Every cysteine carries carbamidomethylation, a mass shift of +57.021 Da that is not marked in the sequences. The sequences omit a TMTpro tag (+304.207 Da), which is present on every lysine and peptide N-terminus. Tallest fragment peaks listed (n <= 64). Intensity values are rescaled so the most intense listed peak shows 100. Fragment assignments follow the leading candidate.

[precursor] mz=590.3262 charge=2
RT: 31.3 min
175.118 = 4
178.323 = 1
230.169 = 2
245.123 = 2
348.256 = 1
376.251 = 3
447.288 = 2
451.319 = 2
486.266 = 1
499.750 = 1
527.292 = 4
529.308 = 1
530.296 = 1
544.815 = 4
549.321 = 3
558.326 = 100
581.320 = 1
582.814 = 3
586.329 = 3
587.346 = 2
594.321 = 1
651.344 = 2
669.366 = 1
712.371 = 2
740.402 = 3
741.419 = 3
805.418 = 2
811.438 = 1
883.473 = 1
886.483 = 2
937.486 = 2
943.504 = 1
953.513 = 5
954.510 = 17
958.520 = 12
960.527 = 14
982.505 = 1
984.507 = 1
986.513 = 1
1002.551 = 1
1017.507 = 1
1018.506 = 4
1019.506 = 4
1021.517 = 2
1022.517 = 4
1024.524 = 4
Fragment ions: 175.118: y1 +R | 529.308: y5 | 586.329: y6 +G | 376.251: b1 +A | 447.288: b2 +A | 594.321: b3 +M[Oxidation] | 651.344: b4 +G | 805.418: b6 +PG | 245.123: y2-NH3 | 669.366: y7-CH4SO | 740.402: y8-CH4SO | 587.346: b4-CH4SO | 741.419: b6-CH4SO | 348.256: a1 | 558.326: parent-CH4SO²⁺ | 581.320: parent-H2O²⁺
Match: AAM[Oxidation]GPGISR
Confidence: 0.90
Modifications: oxidation on M3; Explained intensity: 56%; Backbone bonds with an ion: 6 of 8; Species: Homo sapiens; Neutral mass: 1178.638 Da

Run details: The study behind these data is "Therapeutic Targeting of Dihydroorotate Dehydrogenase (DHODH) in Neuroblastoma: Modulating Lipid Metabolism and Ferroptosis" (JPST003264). The sample comes from Homo sapiens. The sample: strain: SK-N-BE(2)C; material: cells; medium: DMEM with 10% fetal bovine serum; mixed conditions: Regorafenib vs DMSO vehicle, DHODH shRNA knockdown vs LacZ control; fraction: fraction 7. Digestion was done with trypsin. The instrument was Orbitrap Fusion Lumos, and the fragmentation method was HCD.